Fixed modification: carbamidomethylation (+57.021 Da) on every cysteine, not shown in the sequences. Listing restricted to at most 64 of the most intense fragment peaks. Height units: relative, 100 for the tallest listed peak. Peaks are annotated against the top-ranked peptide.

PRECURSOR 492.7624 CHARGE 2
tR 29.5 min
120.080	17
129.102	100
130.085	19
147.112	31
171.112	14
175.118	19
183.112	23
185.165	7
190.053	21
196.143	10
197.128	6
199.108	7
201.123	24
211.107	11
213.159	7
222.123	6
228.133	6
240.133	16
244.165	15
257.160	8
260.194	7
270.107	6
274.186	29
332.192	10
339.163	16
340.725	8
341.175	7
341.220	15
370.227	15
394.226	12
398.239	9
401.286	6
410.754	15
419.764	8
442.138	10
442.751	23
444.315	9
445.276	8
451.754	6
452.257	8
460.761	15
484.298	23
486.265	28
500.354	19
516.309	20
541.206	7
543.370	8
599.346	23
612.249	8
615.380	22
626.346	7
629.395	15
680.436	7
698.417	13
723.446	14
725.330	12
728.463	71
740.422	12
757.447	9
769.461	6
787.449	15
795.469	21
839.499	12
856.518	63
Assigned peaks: 129.102 [y1-H2O], 130.085 [y1-NH3], 147.112 [y1], 190.053 [b1], 260.194 [y2], 340.725 [y6^2], 398.239 [y7^2], 442.138 [b3], 444.315 [y4], 460.761 [parent-CH4SO^2], 541.206 [b4], 612.249 [b5], 680.436 [y6], 725.330 [b6], 795.469 [y7]
Assignment: (ac)-M(ox)DHVALLK (prob. 0.99)
Error: -0.8 ppm; Protein: STI1 domain-containing protein (hip-1, G5EE04); Observed mass: 983.510 Da; Residues the ladder does not order: none

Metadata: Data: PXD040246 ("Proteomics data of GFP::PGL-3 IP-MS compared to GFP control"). Organism of origin: Caenorhabditis elegans. The sample: material: embryos; treatment: heat stress (26 °C); extract: GFP-Trap immunoprecipitation. Digest: trypsin. Recorded with HCD fragmentation (instrument: Orbitrap Exploris 480).